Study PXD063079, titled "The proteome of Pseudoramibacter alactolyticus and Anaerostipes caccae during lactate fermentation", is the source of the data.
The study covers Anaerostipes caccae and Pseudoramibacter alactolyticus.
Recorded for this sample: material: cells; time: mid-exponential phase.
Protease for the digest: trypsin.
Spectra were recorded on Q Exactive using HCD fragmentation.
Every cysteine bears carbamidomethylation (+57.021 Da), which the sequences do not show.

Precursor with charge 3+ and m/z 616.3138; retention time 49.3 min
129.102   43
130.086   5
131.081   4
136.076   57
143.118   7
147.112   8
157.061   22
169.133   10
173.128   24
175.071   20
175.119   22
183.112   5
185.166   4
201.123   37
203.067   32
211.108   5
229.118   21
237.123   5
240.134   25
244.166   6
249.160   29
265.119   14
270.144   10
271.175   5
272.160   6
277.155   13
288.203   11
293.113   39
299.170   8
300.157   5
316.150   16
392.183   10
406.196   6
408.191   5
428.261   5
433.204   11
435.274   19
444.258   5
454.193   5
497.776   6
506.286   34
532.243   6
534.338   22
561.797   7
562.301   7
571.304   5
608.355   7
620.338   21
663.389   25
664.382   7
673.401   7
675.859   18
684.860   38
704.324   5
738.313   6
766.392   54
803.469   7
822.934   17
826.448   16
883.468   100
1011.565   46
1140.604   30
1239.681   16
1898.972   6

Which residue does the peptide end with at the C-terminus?
Arginine (R)

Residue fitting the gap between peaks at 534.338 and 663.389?
Observed difference: 129.051. Matching residue: glutamate (E). Residue mass: 129.043.

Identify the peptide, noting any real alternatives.
SDLYEVEKGYEVFLR
Probability: 99%
Lower-ranked matches: nothing close

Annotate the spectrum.
175.119 -> y1, 288.203 -> y2, 435.274 -> y3, 534.338 -> y4, 663.389 -> y5, 826.448 -> y6, 883.468 -> y7, 1011.565 -> y8, 506.286 -> y8^2, 1140.604 -> y9, 1239.681 -> y10, 620.338 -> y10^2, 684.860 -> y11^2, 766.392 -> y12^2, 822.934 -> y13^2, 203.067 -> b2, 316.150 -> b3, 271.175 -> y2-NH3, 497.776 -> y8-NH3^2, 561.797 -> y9-H2O^2, 562.301 -> y9-NH3^2, 675.859 -> y11-H2O^2, 175.071 -> a2, 201.123 -> internal-DL-CO, 229.118 -> internal-DL, 249.160 -> internal-LY-CO, 265.119 -> internal-YE-CO, 277.155 -> internal-LY, 293.113 -> internal-YE, 392.183 -> internal-DLY, 406.196 -> internal-LYE, 136.076 -> imm Y

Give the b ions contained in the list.
b2 and b3.

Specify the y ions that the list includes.
y1, y2, y3, y4, y5, y6, y7, y8, y9, y10, y11, y12 and y13.

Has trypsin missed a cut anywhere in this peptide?
1, C-terminal to K8.

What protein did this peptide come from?
M18 family aminopeptidase (ANACAC_01157, B0MC66, Anaerostipes caccae), residues 443 to 457.